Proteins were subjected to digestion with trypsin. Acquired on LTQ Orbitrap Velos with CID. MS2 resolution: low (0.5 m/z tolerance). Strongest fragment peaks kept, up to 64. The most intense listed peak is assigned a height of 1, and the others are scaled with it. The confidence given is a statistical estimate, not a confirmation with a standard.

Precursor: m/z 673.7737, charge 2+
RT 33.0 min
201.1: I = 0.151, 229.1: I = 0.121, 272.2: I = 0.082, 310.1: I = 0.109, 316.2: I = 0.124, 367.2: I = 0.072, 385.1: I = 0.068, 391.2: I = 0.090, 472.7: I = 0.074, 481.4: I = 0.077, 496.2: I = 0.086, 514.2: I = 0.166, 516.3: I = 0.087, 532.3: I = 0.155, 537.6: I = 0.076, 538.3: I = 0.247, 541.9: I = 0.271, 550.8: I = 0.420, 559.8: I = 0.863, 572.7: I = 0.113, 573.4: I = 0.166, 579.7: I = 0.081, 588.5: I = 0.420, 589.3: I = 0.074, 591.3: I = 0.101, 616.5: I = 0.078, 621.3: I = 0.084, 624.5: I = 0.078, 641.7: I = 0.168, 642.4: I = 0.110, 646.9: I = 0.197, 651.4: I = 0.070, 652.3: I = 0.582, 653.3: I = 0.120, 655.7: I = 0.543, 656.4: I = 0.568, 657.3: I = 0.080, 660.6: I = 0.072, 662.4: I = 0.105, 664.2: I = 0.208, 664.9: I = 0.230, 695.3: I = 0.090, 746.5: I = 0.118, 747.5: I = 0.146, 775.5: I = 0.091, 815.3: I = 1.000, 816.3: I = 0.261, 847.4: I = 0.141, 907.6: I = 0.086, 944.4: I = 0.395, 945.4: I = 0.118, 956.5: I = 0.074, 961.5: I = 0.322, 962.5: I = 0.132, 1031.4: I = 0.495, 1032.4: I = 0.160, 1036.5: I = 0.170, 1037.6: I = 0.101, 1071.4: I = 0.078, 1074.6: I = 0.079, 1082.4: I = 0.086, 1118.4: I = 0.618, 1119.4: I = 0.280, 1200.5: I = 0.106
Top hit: DLSSEYNM(+15.99)DEK
Chance of being right: 99%
Modified residues: oxidation on M8
Chemical formula: C54H83N13O25S
Explained intensity: 54%
Backbone bonds with an ion: 10 of 10
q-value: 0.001
Stretches of unproven order: none
Peak annotations:
201.1: I = 0.151 "a2", 229.1: I = 0.121 "b2", 272.2: I = 0.082 "unassigned", 310.1: I = 0.109 "unassigned", 316.2: I = 0.124 "b3", 367.2: I = 0.072 "unassigned", 385.1: I = 0.068 "b4-H2O", 391.2: I = 0.090 "y3", 472.7: I = 0.074 "y7++", 481.4: I = 0.077 "unassigned", 496.2: I = 0.086 "unassigned", 514.2: I = 0.166 "b5-H2O", 516.3: I = 0.087 "y8++", 532.3: I = 0.155 "b5", 537.6: I = 0.076 "unassigned", 538.3: I = 0.247 "y4", 541.9: I = 0.271 "unassigned", 550.8: I = 0.420 "unassigned", 559.8: I = 0.863 "y9++", 572.7: I = 0.113 "unassigned", 573.4: I = 0.166 "unassigned", 579.7: I = 0.081 "unassigned", 588.5: I = 0.420 "unassigned", 589.3: I = 0.074 "unassigned", 591.3: I = 0.101 "unassigned", 616.5: I = 0.078 "y10++", 621.3: I = 0.084 "unassigned", 624.5: I = 0.078 "unassigned", 641.7: I = 0.168 "unassigned", 642.4: I = 0.110 "unassigned", 646.9: I = 0.197 "unassigned", 651.4: I = 0.070 "unassigned", 652.3: I = 0.582 "y5", 653.3: I = 0.120 "y5 isotope", 655.7: I = 0.543 "unassigned", 656.4: I = 0.568 "unassigned", 657.3: I = 0.080 "unassigned", 660.6: I = 0.072 "unassigned", 662.4: I = 0.105 "unassigned", 664.2: I = 0.208 "unassigned", 664.9: I = 0.230 "parent-H2O++", 695.3: I = 0.090 "b6", 746.5: I = 0.118 "unassigned", 747.5: I = 0.146 "unassigned", 775.5: I = 0.091 "unassigned", 815.3: I = 1.000 "y6", 816.3: I = 0.261 "y6 isotope", 847.4: I = 0.141 "unassigned", 907.6: I = 0.086 "unassigned", 944.4: I = 0.395 "y7", 945.4: I = 0.118 "y7 isotope", 956.5: I = 0.074 "b8", 961.5: I = 0.322 "unassigned", 962.5: I = 0.132 "unassigned", 1031.4: I = 0.495 "y8", 1032.4: I = 0.160 "y8 isotope", 1036.5: I = 0.170 "unassigned", 1037.6: I = 0.101 "unassigned", 1071.4: I = 0.078 "b9", 1074.6: I = 0.079 "unassigned", 1082.4: I = 0.086 "unassigned", 1118.4: I = 0.618 "y9", 1119.4: I = 0.280 "y9 isotope", 1200.5: I = 0.106 "b10"